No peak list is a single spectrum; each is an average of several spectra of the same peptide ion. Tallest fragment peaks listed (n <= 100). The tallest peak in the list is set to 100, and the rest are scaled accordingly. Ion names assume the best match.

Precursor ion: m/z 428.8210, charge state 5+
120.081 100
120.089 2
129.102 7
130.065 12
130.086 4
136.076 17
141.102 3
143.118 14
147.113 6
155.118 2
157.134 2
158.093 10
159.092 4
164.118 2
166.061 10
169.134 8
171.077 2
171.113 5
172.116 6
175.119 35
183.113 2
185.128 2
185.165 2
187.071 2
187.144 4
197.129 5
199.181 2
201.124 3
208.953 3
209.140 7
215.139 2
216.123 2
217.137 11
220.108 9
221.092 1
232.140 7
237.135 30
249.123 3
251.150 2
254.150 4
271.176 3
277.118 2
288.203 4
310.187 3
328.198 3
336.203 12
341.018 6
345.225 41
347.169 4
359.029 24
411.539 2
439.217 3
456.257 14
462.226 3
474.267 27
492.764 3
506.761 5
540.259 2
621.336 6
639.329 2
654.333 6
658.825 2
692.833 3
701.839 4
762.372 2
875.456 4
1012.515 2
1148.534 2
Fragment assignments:
175.119  y1 +R
288.203  y2 +I
345.225  y3 +G
474.267  y4 +E
621.336  y5 +F
237.135  b2 +VH
336.203  b3 +V
762.372  b7
875.456  b8 +L
1012.515  b9 +H
506.761  b9²⁺
411.539  b11³⁺ +YG
158.093  y1-NH3
271.176  y2-NH3
328.198  y3-NH3
456.257  y4-H2O
701.839  b13-H2O²⁺
209.140  a2
143.118  GI-CO internal
157.134  AL-CO internal
171.113  GI internal
185.128  AL internal
187.071  EG internal
221.092  YG internal
249.123  FE-CO internal
251.150  LH internal
277.118  FE internal
120.081  immonium F
136.076  immonium Y
Assignment: VHVMSHALHYGTSVFEGIR (0.99)
Modified residues: none; Chemical formula: C96H146N28O26S; Theoretical neutral mass: 2139.0684 Da; Intensity explained: 66%; Bond coverage: 11 of 18; Species: Escherichia coli; Stretches of unproven order: V1-H2, M4-A7, Y10-G11, T12-V14

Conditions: Sample species: Escherichia coli. MS/MS fragmentation: HCD.